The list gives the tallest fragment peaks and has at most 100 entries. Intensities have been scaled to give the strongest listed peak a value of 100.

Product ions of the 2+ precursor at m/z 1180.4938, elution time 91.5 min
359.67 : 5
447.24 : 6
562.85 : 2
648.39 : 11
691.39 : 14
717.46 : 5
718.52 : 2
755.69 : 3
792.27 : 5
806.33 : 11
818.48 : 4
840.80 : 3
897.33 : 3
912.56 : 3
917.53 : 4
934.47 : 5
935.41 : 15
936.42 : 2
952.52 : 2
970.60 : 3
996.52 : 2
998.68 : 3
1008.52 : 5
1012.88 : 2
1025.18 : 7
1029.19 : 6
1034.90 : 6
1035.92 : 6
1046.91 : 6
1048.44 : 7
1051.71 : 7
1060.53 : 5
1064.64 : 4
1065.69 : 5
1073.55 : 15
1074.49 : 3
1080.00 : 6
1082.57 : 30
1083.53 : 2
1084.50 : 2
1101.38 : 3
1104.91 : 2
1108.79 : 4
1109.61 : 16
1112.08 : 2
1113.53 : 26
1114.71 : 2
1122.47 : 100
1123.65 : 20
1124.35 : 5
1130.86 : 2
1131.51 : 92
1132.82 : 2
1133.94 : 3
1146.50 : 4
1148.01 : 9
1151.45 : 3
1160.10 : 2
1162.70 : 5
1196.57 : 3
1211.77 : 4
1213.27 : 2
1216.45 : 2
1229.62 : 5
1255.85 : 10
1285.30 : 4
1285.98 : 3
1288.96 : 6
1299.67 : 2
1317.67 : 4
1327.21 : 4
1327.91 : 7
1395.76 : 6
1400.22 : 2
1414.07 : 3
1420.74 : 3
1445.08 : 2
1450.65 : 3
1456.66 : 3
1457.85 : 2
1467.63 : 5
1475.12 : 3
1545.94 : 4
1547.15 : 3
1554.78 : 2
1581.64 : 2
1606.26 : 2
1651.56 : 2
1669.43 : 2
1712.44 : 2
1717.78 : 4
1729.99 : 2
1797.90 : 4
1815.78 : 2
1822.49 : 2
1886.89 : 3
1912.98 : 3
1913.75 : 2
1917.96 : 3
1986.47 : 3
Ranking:
1. [TMT6plex]-ESSDS[Phospho]TNTT[Phospho]IEDEDAK[TMT6plex] (0.40)
2. [TMT6plex]-ESSDST[Phospho]NTT[Phospho]IEDEDAK[TMT6plex] (0.20)
3. [TMT6plex]-ESSDS[Phospho]TNT[Phospho]TIEDEDAK[TMT6plex] (0.15)
4. [TMT6plex]-ESSDST[Phospho]NT[Phospho]TIEDEDAK[TMT6plex] (0.05)
5. none of these (0.20)
Protein: Calcium/calmodulin-dependent protein kinase type II subunit beta (Camk2b, P28652) | Observed mass: 2358.973 Da
Fragment annotation (top candidate): 447.24 (y2), 648.39 (b4), 691.39 (y4), 806.33 (y5), 818.48 (b6-H3PO4), 935.41 (y6), 936.42 (y6 iso1), 1048.44 (y7), 1113.53 (b8-H2O), 1114.71 (b8-H2O iso1), 1229.62 (y8), 1456.66 (b11-H3PO4), 1457.85 (b11-H3PO4 iso1), 1651.56 (b12-H2O), 1815.78 (b14-H3PO4)

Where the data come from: Origin (species): Mus musculus. Conditions of this sample: material: striatum; treatment: L-DOPA; extract: phosphopeptide enrichment (Fe-NTA). Protease for the digest: trypsin. The fragmentation method was CID, and the measurements were made on Orbitrap Fusion. Expect fragment mass errors of up to 0.5 m/z.